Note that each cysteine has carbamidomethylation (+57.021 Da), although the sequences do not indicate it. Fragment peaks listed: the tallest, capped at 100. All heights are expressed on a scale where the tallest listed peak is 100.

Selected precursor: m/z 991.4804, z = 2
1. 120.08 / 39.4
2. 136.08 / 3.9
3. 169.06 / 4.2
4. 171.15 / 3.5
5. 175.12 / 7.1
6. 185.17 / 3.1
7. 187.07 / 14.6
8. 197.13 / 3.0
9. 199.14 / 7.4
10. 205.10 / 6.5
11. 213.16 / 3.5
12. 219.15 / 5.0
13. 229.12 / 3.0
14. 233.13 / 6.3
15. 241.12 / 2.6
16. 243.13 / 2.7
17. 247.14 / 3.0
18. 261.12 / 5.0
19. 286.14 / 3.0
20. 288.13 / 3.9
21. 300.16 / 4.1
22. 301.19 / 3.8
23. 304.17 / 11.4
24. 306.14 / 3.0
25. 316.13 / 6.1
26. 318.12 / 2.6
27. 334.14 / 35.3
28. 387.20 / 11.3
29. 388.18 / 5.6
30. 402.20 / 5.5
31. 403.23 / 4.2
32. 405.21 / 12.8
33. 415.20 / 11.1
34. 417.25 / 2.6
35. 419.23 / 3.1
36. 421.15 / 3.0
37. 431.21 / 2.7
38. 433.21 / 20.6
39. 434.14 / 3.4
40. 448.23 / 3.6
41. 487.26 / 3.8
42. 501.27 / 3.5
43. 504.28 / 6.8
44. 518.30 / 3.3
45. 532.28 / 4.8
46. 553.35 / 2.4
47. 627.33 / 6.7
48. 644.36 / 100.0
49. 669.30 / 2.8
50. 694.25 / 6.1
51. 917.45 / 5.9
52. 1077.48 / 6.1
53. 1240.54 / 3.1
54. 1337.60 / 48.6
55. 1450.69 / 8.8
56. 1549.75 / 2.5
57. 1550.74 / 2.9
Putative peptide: EGFVVLPYCSADPVLCR
Certainty: high
Elemental formula: C88H136N22O26S2 | Calculated mass: 1980.9438 Da | Precursor mass error: +1.3 ppm | Intensity explained: 87% | Bond coverage: 11 of 16 | Neutral mass: 1980.946 Da | Order not shown by the fragments: E1-G2, S10-D12, P13-V14, L15-C16
Ions assigned:
644.36: y5
1337.60: y11
120.08: imm(F)
334.14: b3
433.21: b4
187.07: b2
405.21: a4
304.17: int GFV
415.20: b4-H2O
1450.69: y12
199.14: int VV
175.12: y1
504.28: a5
627.33: y5-NH3
205.10: int GF
233.13: int PY-CO
316.13: b3-H2O
1077.48: y9
694.25: int PYCSAD
917.45: y8
261.12: int PY
219.15: int FV-CO
532.28: b5
169.06: b2-H2O
403.23: int GFVV
136.08: imm(Y)
448.23: y3
213.16: int VL
171.15: int VV-CO
434.14: int CSAD
1240.54: y10
185.17: int VL-CO
247.14: int FV
421.15: int PYC
197.13: int PV
306.14: a3
1550.74: y13 isotope
669.30: y11++
431.21: y3-NH3
318.12: y2-NH3
1549.75: y13

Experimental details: Digestion: trypsin. Data acquired on Q Exactive.